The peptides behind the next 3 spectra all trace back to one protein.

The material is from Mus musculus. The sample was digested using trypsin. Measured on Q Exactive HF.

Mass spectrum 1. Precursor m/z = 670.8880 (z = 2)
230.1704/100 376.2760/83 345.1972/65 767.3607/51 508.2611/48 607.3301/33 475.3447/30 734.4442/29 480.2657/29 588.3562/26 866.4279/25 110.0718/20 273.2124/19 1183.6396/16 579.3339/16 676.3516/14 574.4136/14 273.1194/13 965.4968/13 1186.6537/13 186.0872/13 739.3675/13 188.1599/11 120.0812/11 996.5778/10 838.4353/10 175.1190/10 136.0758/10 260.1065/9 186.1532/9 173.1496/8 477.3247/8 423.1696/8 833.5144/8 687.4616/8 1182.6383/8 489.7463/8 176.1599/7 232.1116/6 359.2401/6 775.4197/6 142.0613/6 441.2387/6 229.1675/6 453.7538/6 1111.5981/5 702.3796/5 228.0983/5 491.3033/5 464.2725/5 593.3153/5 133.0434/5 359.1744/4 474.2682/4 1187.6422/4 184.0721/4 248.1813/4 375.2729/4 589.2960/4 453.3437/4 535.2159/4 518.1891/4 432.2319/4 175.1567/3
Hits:
1) [TMT6plex]-DYVC[Carbamidomethyl]VVK[TMT6plex] | 99%
Peak identities:
230.1704/100 [whole tag] 376.2760/83 [y1] 345.1972/65 [b1] 767.3607/51 [b4] 508.2611/48 [b2] 607.3301/33 [b3] 475.3447/30 [y2] 734.4442/29 [y4] 480.2657/29 [a2] 588.3562/26 [unknown] 866.4279/25 [b5] 110.0718/20 [unknown] 273.2124/19 [unknown] 1183.6396/16 [unknown] 579.3339/16 [a3] 676.3516/14 [unknown] 574.4136/14 [y3] 273.1194/13 [unknown] 965.4968/13 [b6] 1186.6537/13 [unknown] 186.0872/13 [unknown] 739.3675/13 [a4] 188.1599/11 [unknown] 120.0812/11 [unknown] 996.5778/10 [y6] 838.4353/10 [a5] 175.1190/10 [unknown] 136.0758/10 [imm(Y)] 260.1065/9 [internal VC[Carbamidomethyl]] 186.1532/9 [unknown] 173.1496/8 [unknown] 477.3247/8 [unknown] 423.1696/8 [internal YVC[Carbamidomethyl]] 833.5144/8 [y5] 687.4616/8 [unknown] 1182.6383/8 [unknown] 489.7463/8 [unknown] 176.1599/7 [unknown] 232.1116/6 [internal VC[Carbamidomethyl]-CO] 359.2401/6 [unknown] 775.4197/6 [unknown] 142.0613/6 [unknown] 441.2387/6 [unknown] 229.1675/6 [unknown] 453.7538/6 [unknown] 1111.5981/5 [unknown] 702.3796/5 [unknown] 228.0983/5 [unknown] 491.3033/5 [unknown] 464.2725/5 [unknown] 593.3153/5 [unknown] 133.0434/5 [imm(C(cam))] 359.1744/4 [internal VC[Carbamidomethyl]V] 474.2682/4 [unknown] 1187.6422/4 [unknown] 184.0721/4 [unknown] 248.1813/4 [unknown] 375.2729/4 [unknown] 589.2960/4 [unknown] 453.3437/4 [unknown] 535.2159/4 [unknown] 518.1891/4 [unknown] 432.2319/4 [unknown] 175.1567/3 [unknown]

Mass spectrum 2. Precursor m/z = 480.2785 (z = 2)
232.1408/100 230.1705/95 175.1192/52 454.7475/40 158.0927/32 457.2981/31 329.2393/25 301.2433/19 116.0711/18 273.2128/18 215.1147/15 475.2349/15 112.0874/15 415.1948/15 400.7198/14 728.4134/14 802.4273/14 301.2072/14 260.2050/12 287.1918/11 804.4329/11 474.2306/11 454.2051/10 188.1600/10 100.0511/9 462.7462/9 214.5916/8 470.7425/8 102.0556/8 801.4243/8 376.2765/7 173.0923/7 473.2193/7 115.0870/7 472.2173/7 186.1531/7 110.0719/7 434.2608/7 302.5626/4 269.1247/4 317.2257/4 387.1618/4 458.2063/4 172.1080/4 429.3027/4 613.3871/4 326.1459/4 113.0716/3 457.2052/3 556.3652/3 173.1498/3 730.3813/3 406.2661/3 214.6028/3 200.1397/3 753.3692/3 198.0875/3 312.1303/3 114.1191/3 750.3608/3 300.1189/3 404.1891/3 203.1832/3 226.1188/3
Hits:
1) [TMT6plex]-VQVGDGR | 99%
Peak identities:
232.1408/100 [y2] 230.1705/95 [whole tag] 175.1192/52 [y1] 454.7475/40 [unknown] 158.0927/32 [y1-NH3] 457.2981/31 [b2] 329.2393/25 [b1] 301.2433/19 [a1] 116.0711/18 [unknown] 273.2128/18 [unknown] 215.1147/15 [y2-NH3] 475.2349/15 [unknown] 112.0874/15 [imm(R-NH3)] 415.1948/15 [unknown] 400.7198/14 [unknown] 728.4134/14 [b5] 802.4273/14 [unknown] 301.2072/14 [unknown] 260.2050/12 [unknown] 287.1918/11 [unknown] 804.4329/11 [unknown] 474.2306/11 [unknown] 454.2051/10 [unknown] 188.1600/10 [unknown] 100.0511/9 [unknown] 462.7462/9 [unknown] 214.5916/8 [unknown] 470.7425/8 [unknown] 102.0556/8 [unknown] 801.4243/8 [unknown] 376.2765/7 [unknown] 173.0923/7 [unknown] 473.2193/7 [unknown] 115.0870/7 [unknown] 472.2173/7 [unknown] 186.1531/7 [unknown] 110.0719/7 [unknown] 434.2608/7 [unknown] 302.5626/4 [unknown] 269.1247/4 [unknown] 317.2257/4 [unknown] 387.1618/4 [y4-NH3] 458.2063/4 [unknown] 172.1080/4 [unknown] 429.3027/4 [a2] 613.3871/4 [b4] 326.1459/4 [unknown] 113.0716/3 [unknown] 457.2052/3 [unknown] 556.3652/3 [b3] 173.1498/3 [unknown] 730.3813/3 [unknown] 406.2661/3 [unknown] 214.6028/3 [unknown] 200.1397/3 [unknown] 753.3692/3 [unknown] 198.0875/3 [unknown] 312.1303/3 [unknown] 114.1191/3 [unknown] 750.3608/3 [unknown] 300.1189/3 [unknown] 404.1891/3 [y4] 203.1832/3 [unknown] 226.1188/3 [unknown]

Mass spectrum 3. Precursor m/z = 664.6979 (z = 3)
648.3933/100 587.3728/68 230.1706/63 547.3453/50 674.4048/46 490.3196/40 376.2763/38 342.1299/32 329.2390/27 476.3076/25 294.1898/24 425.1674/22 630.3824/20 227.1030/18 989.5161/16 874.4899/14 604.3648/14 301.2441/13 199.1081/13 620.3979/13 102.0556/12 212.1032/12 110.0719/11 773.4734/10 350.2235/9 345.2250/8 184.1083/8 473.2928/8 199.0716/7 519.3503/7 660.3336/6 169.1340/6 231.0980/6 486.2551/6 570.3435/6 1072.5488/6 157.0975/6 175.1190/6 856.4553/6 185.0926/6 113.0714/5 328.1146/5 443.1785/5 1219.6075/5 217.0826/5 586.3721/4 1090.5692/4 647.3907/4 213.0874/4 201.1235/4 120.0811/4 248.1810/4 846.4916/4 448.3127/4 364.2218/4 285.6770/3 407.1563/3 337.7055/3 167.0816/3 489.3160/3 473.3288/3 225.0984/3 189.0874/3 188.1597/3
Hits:
1) [TMT6plex]-VFATPEDTEVSPNK[TMT6plex] | 99%
Peak identities:
648.3933/100 [b4] 587.3728/68 [y3] 230.1706/63 [whole tag] 547.3453/50 [b3] 674.4048/46 [y4] 490.3196/40 [y2] 376.2763/38 [y1] 342.1299/32 [internal PED] 329.2390/27 [b1] 476.3076/25 [b2] 294.1898/24 [y3 2+] 425.1674/22 [unknown] 630.3824/20 [b4-H2O] 227.1030/18 [internal PE] 989.5161/16 [b7] 874.4899/14 [b6] 604.3648/14 [unknown] 301.2441/13 [a1] 199.1081/13 [internal TP] 620.3979/13 [a4] 102.0556/12 [imm(E)] 212.1032/12 [internal PN] 110.0719/11 [unknown] 773.4734/10 [y5] 350.2235/9 [unknown] 345.2250/8 [unknown] 184.1083/8 [internal PN-CO] 473.2928/8 [y2-NH3] 199.0716/7 [internal DT-H2O] 519.3503/7 [a3] 660.3336/6 [unknown] 169.1340/6 [unknown] 231.0980/6 [internal TE] 486.2551/6 [unknown] 570.3435/6 [y3-NH3] 1072.5488/6 [b8-H2O] 157.0975/6 [internal SP-CO] 175.1190/6 [unknown] 856.4553/6 [unknown] 185.0926/6 [internal SP] 113.0714/5 [unknown] 328.1146/5 [unknown] 443.1785/5 [internal TPED] 1219.6075/5 [b9] 217.0826/5 [internal DT] 586.3721/4 [unknown] 1090.5692/4 [b8] 647.3907/4 [unknown] 213.0874/4 [internal TE-H2O] 201.1235/4 [unknown] 120.0811/4 [imm(F)] 248.1810/4 [unknown] 846.4916/4 [a6] 448.3127/4 [a2] 364.2218/4 [unknown] 285.6770/3 [y3-NH3 2+] 407.1563/3 [unknown] 337.7055/3 [y4 2+] 167.0816/3 [internal SP-H2O] 489.3160/3 [unknown] 473.3288/3 [unknown] 225.0984/3 [unknown] 189.0874/3 [internal DT-CO] 188.1597/3 [unknown]

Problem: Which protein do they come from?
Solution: Basal cell adhesion molecule (Bcam, Q9R069).

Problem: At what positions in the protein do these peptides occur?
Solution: VQVGDGR (108-114), DYVCVVK (115-121), VFATPEDTEVSPNK (136-149).

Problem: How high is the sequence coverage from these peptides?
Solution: 5%, that is 28 of 622 residues.